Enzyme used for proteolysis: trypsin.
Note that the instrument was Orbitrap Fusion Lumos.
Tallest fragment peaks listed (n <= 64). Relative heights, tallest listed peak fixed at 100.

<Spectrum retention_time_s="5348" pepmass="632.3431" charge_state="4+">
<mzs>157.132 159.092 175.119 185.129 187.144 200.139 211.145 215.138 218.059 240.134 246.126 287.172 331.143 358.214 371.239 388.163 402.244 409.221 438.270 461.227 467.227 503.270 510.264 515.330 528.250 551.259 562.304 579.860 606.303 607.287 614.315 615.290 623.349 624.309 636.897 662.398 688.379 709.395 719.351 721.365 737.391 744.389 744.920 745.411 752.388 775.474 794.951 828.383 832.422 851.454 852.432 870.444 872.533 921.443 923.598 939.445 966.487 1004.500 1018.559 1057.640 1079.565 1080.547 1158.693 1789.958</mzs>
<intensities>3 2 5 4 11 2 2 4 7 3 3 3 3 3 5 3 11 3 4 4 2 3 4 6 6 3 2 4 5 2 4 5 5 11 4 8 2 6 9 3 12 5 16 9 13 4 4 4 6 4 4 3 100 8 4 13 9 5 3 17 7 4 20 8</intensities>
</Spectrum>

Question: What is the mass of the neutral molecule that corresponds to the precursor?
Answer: It is 2525.343 Da, since (m/z − 1.00728) × 4 gives that value.

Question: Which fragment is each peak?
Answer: y1+ (175.119), y4+ (402.244), y5+ (515.330), y6+ (662.398), y7+ (775.474), y8+ (872.533), y10+ (1057.640), y11+ (1158.693), y11++ (579.860), y14++ (744.920), y17+ (1789.958), b2+ (215.138), b4+ (409.221), b5+ (510.264), b6+ (624.309), b7+ (737.391), b9+ (939.445), b6-H2O+ (606.303), b6-NH3+ (607.287), b9-H2O+ (921.443), b9-H2O++ (461.227), a2+ (187.144), a7+ (709.395), internal-PL (211.145), internal-GC[Carbamidomethyl] (218.059), internal-TGK (287.172), internal-GC[Carbamidomethyl]I (331.143), internal-PLF (358.214)

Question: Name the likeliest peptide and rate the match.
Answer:
  TLGHTNIN[Deamidated]SVGC[Carbamidomethyl]ITGKPLFLGGIR	almost certain, 98%

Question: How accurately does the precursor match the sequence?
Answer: With a calculated m/z of 632.3429, the error comes to +0.3 ppm.

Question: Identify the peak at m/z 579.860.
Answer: The identity of the m/z 579.860 peak is y11++: the last 11 residues (TGKPLFLGGIR), charge 2+.

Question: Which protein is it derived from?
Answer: Glutamate dehydrogenase (g.30546, A0A1B6F7Z4, Cuerna arida), residues 228 to 251.